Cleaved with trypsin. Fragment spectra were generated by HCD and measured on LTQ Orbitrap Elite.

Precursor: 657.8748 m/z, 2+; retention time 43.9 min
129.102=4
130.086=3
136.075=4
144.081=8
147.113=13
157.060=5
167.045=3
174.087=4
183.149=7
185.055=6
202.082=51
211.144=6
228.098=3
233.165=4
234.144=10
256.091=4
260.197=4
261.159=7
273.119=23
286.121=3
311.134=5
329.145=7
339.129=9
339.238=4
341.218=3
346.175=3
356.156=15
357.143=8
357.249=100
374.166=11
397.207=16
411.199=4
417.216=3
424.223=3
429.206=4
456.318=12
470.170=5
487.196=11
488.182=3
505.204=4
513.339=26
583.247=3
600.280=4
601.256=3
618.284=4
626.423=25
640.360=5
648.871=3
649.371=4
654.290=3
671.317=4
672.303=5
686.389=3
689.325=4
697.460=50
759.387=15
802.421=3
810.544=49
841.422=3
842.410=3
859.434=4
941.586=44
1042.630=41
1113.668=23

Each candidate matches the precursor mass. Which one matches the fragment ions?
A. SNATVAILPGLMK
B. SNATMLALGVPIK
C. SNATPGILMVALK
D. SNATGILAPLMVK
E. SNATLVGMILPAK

B, which is SNATMLALGVPIK.

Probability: 99%
Marked peaks: 147.113 = y1, 260.197 = y2, 357.249 = y3, 456.318 = y4, 513.339 = y5, 626.423 = y6, 697.460 = y7, 810.544 = y8, 941.586 = y9, 1042.630 = y10, 1113.668 = y11, 202.082 = b2, 273.119 = b3, 374.166 = b4, 505.204 = b5, 618.284 = b6, 689.325 = b7, 859.434 = b9, 129.102 = y1-H2O, 130.086 = y1-NH3, 339.238 = y3-H2O, 185.055 = b2-NH3, 256.091 = b3-NH3, 356.156 = b4-H2O, 357.143 = b4-NH3, 487.196 = b5-H2O, 488.182 = b5-NH3, 600.280 = b6-H2O, 671.317 = b7-H2O, 672.303 = b7-NH3, 841.422 = b9-H2O, 842.410 = b9-NH3, 174.087 = a2, 648.871 = p-H2O++, 183.149 = internal PI-CO, 211.144 = internal PI, 341.218 = internal ALGV, 417.216 = internal ATML, 649.371 = p-H2O++ 13C